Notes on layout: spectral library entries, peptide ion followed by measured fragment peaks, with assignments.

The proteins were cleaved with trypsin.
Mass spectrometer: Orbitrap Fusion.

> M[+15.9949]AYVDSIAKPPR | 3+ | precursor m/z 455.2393
127.09	217	?
129.10	531	?
136.08	652	imm Y
148.16	90	?
148.16	121	?
148.18	143	?
148.19	123	?
148.20	73	?
173.13	85	?
175.12	374	y1+
191.08	245	a2+
200.14	127	internal-AK
207.11	122	?
212.14	83	?
219.08	119	b2+
235.14	205	internal-YV-CO
245.09	283	?
255.14	90	y2-NH3+
263.14	74	internal-YV
272.17	135	y2+
290.15	95	?
302.13	86	internal-VDS
318.14	118	b3-CH4SO+
351.22	91	y3-H2O+
352.20	319	y3-NH3+
369.22	999	y3+
382.14	74	b3+
384.74	77	y7++
442.25	111	y8++
459.19	92	?
497.32	372	y4+
528.21	73	?
546.22	74	?
568.36	884	y5+
619.27	159	b6-CH4SO+
681.44	118	y6+
768.47	221	y7+
883.50	411	y8+
982.57	81	y9+
992.55	118	?
Confidence: almost certain, 99%

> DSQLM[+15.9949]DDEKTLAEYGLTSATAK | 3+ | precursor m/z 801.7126
129.10	529	y1-H2O+
136.08	409	imm Y
147.11	105	y1+
148.12	106	?
148.13	137	?
148.14	227	?
148.14	320	?
148.15	397	?
148.16	778	?
148.17	999	?
148.18	846	?
148.19	596	?
148.20	342	?
148.21	254	?
148.21	216	?
148.22	117	?
148.23	98	?
148.24	101	?
148.25	96	?
175.07	91	a2+
185.06	89	b2-H2O+
202.08	105	?
218.15	109	y2+
240.13	112	?
278.11	91	?
313.11	278	b3-H2O+
319.20	147	y3+
331.12	152	b3+
383.91	89	?
389.18	96	internal-QLM[+15.9949]
390.23	96	y4+
477.27	237	y5+
507.14	89	internal-M[+15.9949]DDE
578.32	555	y6+
672.30	94	?
691.39	108	y7+
748.42	861	y8+
911.48	558	y9+
1040.52	135	y10+
1111.56	327	y11+
Confidence: almost certain, 99%

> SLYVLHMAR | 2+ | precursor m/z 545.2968
120.08	79	?
129.10	82	?
136.08	984	imm Y
142.12	168	?
147.11	159	?
158.09	68	y1-NH3+
173.13	999	a2+
175.12	343	y1+
185.09	58	?
187.14	252	?
197.13	170	?
201.12	375	b2+
215.14	72	?
235.14	246	?
238.12	62	?
246.15	63	y2+
251.15	182	internal-LH
257.63	202	y4++
262.15	68	?
269.11	87	internal-HM
298.17	142	?
314.17	83	y5++
350.22	59	internal-VLH
364.19	245	b3+
377.20	163	y3+
445.24	73	y7++
462.27	230	?
497.23	113	y4-NH3+
514.25	505	y4+
590.33	560	?
627.34	898	y5+
703.41	489	?
726.41	655	y6+
774.45	442	?
872.44	64	y7-NH3+
875.49	916	?
889.47	643	y7+
940.51	73	?
976.54	503	?
986.53	68	?
Confidence: almost certain, 99%

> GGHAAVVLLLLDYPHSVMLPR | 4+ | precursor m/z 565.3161
120.08	510	?
122.41	225	?
129.10	256	?
130.09	255	?
136.08	265	imm Y
144.08	963	?
146.06	285	?
147.11	331	?
171.09	286	?
173.09	566	?
174.06	238	?
199.18	565	?
200.58	238	?
201.09	341	?
227.18	287	?
260.20	284	?
272.17	469	y2+
420.23	469	y7++
441.92	238	?
468.76	448	y8++
493.25	644	b6+
550.29	238	y9++
588.37	277	?
592.32	780	b7+
664.35	568	y11++
702.40	433	y6+
705.40	689	b8+
734.40	245	?
746.94	579	?
785.45	650	?
818.48	349	b9+
894.62	281	?
932.51	571	?
936.51	689	y8+
957.53	497	?
987.52	999	?
1019.62	265	?
1294.20	257	?
1653.37	281	?
1932.47	291	?
Confidence: almost certain, 99%

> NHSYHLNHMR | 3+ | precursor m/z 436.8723
136.08	92	imm Y
158.09	91	y1-NH3+
165.08	82	?
175.12	695	y1+
190.06	254	?
207.09	213	internal-HS-H2O
210.95	79	?
218.06	73	?
222.11	217	y3++
223.11	219	?
223.16	75	?
224.11	206	a2+
225.10	93	internal-HS
235.08	912	b2-NH3+
249.12	99	?
252.11	931	b2+
269.11	76	internal-HM
289.11	163	?
297.62	99	?
304.10	83	?
306.16	467	y2+
321.13	93	b3-H2O+
322.11	169	b3-NH3+
339.14	224	b3+
347.18	87	?
370.15	293	internal-HSY-H2O
388.16	248	internal-HSY
398.15	77	?
404.20	195	y6++
426.19	177	y3-NH3+
443.22	598	y3+
479.21	79	?
484.19	95	b4-H2O+
523.21	73	?
540.23	296	y4-NH3+
557.26	999	y4+
653.32	152	y5-NH3+
670.34	933	y5+
680.33	81	?
807.41	97	y6+
Confidence: almost certain, 99%